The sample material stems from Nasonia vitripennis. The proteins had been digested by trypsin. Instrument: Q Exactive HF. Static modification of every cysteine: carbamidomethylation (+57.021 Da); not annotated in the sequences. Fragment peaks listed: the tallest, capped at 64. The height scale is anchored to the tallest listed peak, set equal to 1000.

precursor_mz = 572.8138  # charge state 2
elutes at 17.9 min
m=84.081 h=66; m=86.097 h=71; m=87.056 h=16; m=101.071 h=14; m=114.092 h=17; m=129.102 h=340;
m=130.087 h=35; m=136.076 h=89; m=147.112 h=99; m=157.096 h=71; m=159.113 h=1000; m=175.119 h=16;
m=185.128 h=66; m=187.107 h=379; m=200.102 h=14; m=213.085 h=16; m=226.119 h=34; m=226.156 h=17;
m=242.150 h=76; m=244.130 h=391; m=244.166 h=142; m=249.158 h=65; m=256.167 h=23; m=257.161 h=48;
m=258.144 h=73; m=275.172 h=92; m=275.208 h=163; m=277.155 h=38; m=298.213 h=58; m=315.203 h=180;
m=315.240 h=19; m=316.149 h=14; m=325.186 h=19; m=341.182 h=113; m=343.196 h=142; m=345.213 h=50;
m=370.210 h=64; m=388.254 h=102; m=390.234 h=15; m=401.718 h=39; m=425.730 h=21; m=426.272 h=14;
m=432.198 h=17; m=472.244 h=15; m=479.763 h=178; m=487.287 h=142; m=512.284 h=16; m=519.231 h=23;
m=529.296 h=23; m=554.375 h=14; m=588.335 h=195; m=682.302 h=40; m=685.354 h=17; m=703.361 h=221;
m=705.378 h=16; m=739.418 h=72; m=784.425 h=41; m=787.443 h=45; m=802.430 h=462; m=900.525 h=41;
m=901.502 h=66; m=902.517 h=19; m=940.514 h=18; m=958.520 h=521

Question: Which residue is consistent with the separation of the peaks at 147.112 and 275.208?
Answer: They sit 128.096 apart, and that matches lysine (K) (residue mass 128.095).

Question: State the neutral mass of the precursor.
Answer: A neutral mass of 1143.613 Da follows from (m/z − 1.00728) × 2.

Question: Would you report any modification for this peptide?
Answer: No, none.

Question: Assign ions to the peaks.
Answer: immonium K-NH3 at 84.08, y1-H2O at 129.10, y1-NH3 at 130.09, y1 at 147.11, internal VG at 157.10, a2 at 159.11, b2 at 187.11, internal PD at 213.09, b3-H2O at 226.12, b3 at 244.13, internal VGV at 256.17, y2 at 275.21, a4 at 315.20, internal VDT at 316.15, b4-H2O at 325.19, internal PDK at 341.18, b4 at 343.20, y3 at 390.23, y7 2+ at 401.72, y9 2+ at 479.76, y4 at 487.29, y10 2+ at 529.30, y5 at 588.34, y6-H2O at 685.35, y6 at 703.36, y7-H2O at 784.43, y7 at 802.43, y8 at 901.50, y9-H2O at 940.51, y9 at 958.52

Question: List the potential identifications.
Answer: SVGVVDTPDKK
Reliability: almost certain, 99%

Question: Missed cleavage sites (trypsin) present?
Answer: The chain stayed uncut after K10, which makes 1.

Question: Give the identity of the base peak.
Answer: The signal at m/z 159.113 is annotated a2: the first 2 residues (SV), charge 1+, minus CO.

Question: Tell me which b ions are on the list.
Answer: b2, b3 and b4.

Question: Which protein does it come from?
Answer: Large ribosomal subunit protein eL28 (A0A7M7T695), residues 50 to 60.